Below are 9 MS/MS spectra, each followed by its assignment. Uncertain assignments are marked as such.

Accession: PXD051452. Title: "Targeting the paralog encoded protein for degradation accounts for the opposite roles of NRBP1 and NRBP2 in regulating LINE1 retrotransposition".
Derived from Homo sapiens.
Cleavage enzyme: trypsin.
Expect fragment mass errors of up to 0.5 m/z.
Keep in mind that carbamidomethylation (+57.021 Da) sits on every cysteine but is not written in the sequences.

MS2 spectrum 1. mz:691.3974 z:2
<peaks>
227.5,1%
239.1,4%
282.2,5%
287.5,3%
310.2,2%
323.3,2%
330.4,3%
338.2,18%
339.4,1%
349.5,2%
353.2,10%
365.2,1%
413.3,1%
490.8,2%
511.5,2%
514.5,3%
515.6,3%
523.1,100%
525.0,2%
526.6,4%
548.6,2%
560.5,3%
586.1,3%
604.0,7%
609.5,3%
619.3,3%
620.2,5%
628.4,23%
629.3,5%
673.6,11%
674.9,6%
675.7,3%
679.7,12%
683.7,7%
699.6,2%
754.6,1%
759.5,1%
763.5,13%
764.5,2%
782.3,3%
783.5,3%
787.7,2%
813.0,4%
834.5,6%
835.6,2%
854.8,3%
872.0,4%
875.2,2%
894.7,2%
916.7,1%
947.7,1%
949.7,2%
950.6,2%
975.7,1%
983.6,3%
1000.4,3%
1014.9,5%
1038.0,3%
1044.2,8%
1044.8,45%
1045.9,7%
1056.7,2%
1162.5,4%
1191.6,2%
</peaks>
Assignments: b2 = 239.1; a3 = 310.2; b3 = 338.2; y10^2 = 523.1; b6 = 619.3; y7 = 763.5; y7 M+1 = 764.5; y8 = 834.5; y8 M+1 = 835.6; y10 = 1044.8; y10 M+1 = 1045.9
Peptide matches:
1) [+26.0157]-VLVPLAAPSM[+15.9949]SVR [0.85]

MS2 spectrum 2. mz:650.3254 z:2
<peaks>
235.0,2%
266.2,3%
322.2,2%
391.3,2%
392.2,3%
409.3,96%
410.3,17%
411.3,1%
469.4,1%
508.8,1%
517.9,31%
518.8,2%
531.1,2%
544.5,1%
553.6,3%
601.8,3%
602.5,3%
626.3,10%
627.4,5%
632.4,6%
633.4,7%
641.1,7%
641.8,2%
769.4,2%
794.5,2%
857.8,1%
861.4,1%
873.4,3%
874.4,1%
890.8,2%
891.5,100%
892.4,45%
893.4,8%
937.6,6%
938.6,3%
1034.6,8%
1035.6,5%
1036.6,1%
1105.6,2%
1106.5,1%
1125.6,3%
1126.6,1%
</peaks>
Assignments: b3 = 266.2; y3-18 = 391.3; y3-17 = 392.2; y3 = 409.3; y3 M+1 = 410.3; y10^2 = 517.9; y11^2 = 553.6; y12^2 = 601.8; b10-18 = 873.4; b10-18 M+1 = 874.4; b10 = 891.5; b10 M+1 = 892.4; y9 = 937.6; y9 M+1 = 938.6; y10 = 1034.6; y10 M+1 = 1035.6; y11 = 1105.6; y11 M+1 = 1106.5; b12 = 1125.6; b12 M+1 = 1126.6
Peptide matches:
1) PPAPPASASDPHR [0.99]

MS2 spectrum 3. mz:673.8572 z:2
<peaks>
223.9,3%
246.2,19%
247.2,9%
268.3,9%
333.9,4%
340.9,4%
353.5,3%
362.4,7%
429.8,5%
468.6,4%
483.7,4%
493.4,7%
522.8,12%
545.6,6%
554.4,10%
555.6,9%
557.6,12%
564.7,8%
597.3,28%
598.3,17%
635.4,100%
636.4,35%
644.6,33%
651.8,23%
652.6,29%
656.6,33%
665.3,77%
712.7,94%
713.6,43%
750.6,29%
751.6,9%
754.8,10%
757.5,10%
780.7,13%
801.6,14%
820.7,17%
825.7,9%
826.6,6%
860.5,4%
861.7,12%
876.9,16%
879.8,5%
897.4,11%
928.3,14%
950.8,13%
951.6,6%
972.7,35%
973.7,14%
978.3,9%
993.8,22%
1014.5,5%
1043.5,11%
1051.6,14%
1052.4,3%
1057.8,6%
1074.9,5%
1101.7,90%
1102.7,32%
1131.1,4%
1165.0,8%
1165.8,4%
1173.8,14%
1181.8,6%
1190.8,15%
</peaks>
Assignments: y2 = 246.2; a2 = 268.3; b4 = 468.6; b5 = 597.3; y5 = 635.4; y5 M+1 = 636.4; prec-18^2 = 665.3; b6 = 712.7; b6 M+1 = 713.6; y6 = 750.6; y6 M+1 = 751.6; b7 = 825.7; b7 M+1 = 826.6; y8 = 950.8; b8 = 972.7; b8 M+1 = 973.7; y9 = 1051.6; y9 M+1 = 1052.4; b9 = 1101.7; b9 M+1 = 1102.7
Peptide matches:
1) [+26.0157]-RLTAEDLFEAR [0.55]

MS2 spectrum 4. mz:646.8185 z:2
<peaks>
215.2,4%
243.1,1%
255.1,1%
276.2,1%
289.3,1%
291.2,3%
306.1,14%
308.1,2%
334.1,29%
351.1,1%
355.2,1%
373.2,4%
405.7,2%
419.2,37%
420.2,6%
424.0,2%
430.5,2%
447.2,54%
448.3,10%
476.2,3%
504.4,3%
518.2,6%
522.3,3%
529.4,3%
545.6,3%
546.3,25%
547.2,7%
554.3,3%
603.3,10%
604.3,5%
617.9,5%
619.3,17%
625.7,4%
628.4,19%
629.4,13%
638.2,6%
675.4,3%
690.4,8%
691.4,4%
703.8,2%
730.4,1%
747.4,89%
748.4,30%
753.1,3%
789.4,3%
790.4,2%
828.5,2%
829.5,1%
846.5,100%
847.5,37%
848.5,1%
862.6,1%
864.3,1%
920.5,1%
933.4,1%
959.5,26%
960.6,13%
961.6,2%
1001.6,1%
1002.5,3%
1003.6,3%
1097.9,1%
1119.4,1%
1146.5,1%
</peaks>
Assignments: y3 = 291.2; a2 = 306.1; b2 = 334.1; y4-17 = 373.2; a3 = 419.2; y9^2 = 424.0; b3 = 447.2; b3 M+1 = 448.3; y5 = 504.4; a4 = 518.2; b4 = 546.3; b4 M+1 = 547.2; b5 = 603.3; b5 M+1 = 604.3; y6 = 619.3; y7 = 690.4; y7 M+1 = 691.4; y8 = 747.4; y8 M+1 = 748.4; b7 = 789.4; y9-18 = 828.5; y9 = 846.5; y9 M+1 = 847.5; y10 = 959.5; y10 M+1 = 960.6; b9 = 1002.5
Peptide matches:
1) [+26.0157]-CFIVGADNVGSK [0.90]

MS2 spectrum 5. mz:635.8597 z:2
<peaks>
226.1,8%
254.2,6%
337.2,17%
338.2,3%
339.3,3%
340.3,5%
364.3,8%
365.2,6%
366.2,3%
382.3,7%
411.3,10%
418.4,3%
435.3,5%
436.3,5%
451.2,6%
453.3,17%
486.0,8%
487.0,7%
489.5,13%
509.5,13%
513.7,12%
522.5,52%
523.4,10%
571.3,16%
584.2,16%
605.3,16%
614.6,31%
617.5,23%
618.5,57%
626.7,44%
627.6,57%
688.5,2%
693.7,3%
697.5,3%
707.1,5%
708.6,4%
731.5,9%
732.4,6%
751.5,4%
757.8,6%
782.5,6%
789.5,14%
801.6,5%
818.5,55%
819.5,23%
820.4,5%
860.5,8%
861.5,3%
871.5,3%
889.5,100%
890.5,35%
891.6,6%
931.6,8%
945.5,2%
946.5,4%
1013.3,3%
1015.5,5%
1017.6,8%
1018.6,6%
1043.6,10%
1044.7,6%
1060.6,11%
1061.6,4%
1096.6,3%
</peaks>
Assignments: a2 = 226.1; b2 = 254.2; b3-18 = 364.3; b3 = 382.3; b4-18 = 435.3; b4-17 = 436.3; b4 = 453.3; y4 = 489.5; y9^2 = 509.5; y5 = 618.5; prec-18^2 = 626.7; y6 = 731.5; b7 = 782.5; y7 = 818.5; y7 M+1 = 819.5; y8-18 = 871.5; y8 = 889.5; y8 M+1 = 890.5; y9 = 1017.6; y9 M+1 = 1018.6; b10 = 1096.6
Peptide matches:
1) [+26.0157]-NLKASLENSLR [0.85]

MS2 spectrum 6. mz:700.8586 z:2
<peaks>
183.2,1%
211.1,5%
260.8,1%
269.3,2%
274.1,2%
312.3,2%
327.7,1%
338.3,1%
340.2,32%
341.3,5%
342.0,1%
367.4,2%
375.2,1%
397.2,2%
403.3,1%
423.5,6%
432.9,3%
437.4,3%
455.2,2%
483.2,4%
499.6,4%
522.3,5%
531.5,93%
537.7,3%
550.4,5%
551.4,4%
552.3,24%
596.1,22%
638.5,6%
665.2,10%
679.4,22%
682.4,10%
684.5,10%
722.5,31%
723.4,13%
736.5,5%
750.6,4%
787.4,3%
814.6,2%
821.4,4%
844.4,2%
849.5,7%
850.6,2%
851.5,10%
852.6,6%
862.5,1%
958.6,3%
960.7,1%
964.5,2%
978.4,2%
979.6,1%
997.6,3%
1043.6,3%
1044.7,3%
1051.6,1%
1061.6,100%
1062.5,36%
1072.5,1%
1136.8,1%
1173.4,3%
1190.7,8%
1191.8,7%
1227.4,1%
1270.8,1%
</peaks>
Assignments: a2 = 183.2; b2 = 211.1; a3 = 312.3; b3 = 340.2; y3 = 423.5; b4 = 437.4; y9^2 = 531.5; b5 = 550.4; y4 = 552.3; y10^2 = 596.1; y5 = 665.2; b6 = 679.4; y6 = 722.5; y6 M+1 = 723.4; b7 = 736.5; b8 = 849.5; b8 M+1 = 850.6; y7 = 851.5; y7 M+1 = 852.6; y8 = 964.5; y9-18 = 1043.6; y9 = 1061.6; y9 M+1 = 1062.5; y10 = 1190.7; y10 M+1 = 1191.8
Peptide matches:
1) [+26.0157]-ALEPLEGLETM[+15.9949]R [0.90]

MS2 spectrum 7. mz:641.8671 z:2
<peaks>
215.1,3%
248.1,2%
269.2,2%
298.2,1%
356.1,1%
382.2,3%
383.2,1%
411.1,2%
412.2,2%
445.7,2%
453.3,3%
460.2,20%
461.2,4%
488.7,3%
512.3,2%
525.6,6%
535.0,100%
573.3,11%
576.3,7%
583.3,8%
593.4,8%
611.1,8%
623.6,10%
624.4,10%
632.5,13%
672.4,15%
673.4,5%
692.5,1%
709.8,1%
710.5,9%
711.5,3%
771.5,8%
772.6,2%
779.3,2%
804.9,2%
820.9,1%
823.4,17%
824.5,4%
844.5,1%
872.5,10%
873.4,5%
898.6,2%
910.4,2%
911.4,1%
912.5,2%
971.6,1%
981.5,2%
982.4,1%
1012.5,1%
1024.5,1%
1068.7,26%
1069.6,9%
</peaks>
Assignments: b2 = 215.1; y2 = 248.1; y4 = 460.2; y4 M+1 = 461.2; b5 = 512.3; y10^2 = 535.0; y5 = 573.3; a6 = 583.3; b6-18 = 593.4; b6 = 611.1; prec-18^2 = 632.5; y6 = 672.4; y6 M+1 = 673.4; b7 = 710.5; b7 M+1 = 711.5; y7 = 771.5; y7 M+1 = 772.6; b8 = 823.4; b8 M+1 = 824.5; y8 = 872.5; y8 M+1 = 873.4; y10 = 1068.7; y10 M+1 = 1069.6
Peptide matches:
1) [+26.0157]-STPVTVVLPDTK [0.80]

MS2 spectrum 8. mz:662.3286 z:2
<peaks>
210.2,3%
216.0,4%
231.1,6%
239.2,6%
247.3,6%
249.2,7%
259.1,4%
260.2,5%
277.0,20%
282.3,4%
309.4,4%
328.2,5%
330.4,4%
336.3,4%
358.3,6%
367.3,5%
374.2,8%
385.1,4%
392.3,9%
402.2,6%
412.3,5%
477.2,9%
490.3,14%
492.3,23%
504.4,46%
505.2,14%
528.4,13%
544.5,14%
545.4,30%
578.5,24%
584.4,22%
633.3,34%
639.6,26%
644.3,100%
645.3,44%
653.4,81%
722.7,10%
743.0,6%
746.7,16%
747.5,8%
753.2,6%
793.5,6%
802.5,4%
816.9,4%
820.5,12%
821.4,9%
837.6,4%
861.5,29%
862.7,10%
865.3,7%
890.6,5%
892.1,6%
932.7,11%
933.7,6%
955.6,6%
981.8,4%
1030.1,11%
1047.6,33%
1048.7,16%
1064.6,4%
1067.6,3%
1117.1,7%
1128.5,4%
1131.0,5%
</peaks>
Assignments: a2 = 249.2; b2-18 = 259.1; y2 = 260.2; b2 = 277.0; b3-18 = 374.2; b3 = 392.3; y4 = 504.4; b5 = 578.5; y5 = 633.3; prec-18^2 = 653.4; y6 = 746.7; y6 M+1 = 747.5; b7-18 = 802.5; b7 = 820.5; y7 = 861.5; y8 = 932.7; y8 M+1 = 933.7; y9 = 1047.6; y9 M+1 = 1048.7; b9 = 1064.6
Peptide matches:
1) [+26.0157]-YSDADIEPFLK [0.85]

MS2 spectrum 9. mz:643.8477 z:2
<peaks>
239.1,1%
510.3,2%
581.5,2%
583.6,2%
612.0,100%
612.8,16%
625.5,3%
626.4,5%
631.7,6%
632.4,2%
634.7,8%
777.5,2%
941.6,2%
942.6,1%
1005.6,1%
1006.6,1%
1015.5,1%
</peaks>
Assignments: b4 = 510.3; y7 = 777.5; b9 = 1015.5
Peptide matches:
1) [+26.0157]-VRVELSTGM[+15.9949]PR [0.35]